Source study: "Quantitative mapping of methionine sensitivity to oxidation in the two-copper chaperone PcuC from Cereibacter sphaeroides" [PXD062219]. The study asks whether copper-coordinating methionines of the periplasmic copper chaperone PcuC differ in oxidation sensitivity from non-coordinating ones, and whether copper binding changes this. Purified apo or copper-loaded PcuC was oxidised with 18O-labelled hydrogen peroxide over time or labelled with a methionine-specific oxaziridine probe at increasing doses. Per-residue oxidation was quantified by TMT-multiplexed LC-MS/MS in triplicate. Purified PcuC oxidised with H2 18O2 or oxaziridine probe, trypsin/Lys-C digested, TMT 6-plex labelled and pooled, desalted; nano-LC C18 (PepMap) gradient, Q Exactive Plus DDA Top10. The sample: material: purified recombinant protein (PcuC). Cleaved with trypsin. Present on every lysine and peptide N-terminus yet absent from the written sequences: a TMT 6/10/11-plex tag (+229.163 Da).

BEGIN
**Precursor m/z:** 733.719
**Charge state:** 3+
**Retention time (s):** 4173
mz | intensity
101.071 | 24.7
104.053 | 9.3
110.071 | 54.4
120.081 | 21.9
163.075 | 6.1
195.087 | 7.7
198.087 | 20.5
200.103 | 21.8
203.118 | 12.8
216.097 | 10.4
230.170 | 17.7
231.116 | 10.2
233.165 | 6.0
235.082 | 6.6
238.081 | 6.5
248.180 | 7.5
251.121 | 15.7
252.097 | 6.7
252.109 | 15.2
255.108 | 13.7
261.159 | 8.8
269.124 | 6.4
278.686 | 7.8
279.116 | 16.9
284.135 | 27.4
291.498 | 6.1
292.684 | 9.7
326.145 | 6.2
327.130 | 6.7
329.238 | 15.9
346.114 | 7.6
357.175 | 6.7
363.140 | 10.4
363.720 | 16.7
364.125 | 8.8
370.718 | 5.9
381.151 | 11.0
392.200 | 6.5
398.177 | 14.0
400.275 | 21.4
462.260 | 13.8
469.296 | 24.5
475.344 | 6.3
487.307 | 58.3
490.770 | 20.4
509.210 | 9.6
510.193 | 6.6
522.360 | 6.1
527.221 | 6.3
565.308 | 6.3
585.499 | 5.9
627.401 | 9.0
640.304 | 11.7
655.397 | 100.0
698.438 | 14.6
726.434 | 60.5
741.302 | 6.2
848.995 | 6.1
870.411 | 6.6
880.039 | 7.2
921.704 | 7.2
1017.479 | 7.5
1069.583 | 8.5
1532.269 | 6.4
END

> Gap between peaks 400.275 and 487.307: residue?
Peak-to-peak difference 87.032; matches serine (S), residue mass 87.032.

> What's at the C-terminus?
Alanine, written A.

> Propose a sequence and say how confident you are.
VASPAAQSGAIFMVIENHGA (very high, 99%)

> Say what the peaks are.
655.397 b(5), 726.434 b(6), 487.307 b(3), 110.071 imm H, 284.135 y(3), 101.071 imm Q, 469.296 b(3)-18, 120.081 imm F, 200.103 internal AQ, 400.275 b(2), 198.087 internal QS-18, 230.170 intact tag, 279.116 internal FM, 329.238 b(1), 251.121 internal FM-28, 252.109 internal NH, 698.438 a(6), 398.177 y(4), 255.108 y(5)-18^2, 640.304 y(6), 381.151 y(4)-17, 216.097 internal QS, 231.116 internal MV, 509.210 y(5)-18, 104.053 imm M, 627.401 a(5), 261.159 internal IF, 1069.583 b(10), 195.087 internal HG, 1017.479 y(9), 357.175 internal IEN, 510.193 y(5)-17, 870.411 y(8), 392.200 internal IFM, 527.221 y(5), 233.165 internal IF-28

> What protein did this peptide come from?
Copper chaperone PCu(A)C (D1114_16400, A0AAX1UHT2), residues 34 to 53.

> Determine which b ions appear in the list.
b1, b2, b3, b5, b6 and b10.

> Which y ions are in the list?
y3, y4, y5, y6, y8 and y9.

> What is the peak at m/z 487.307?
It is b(3) at m/z 487.307: the first 3 residues (VAS), charge 1+.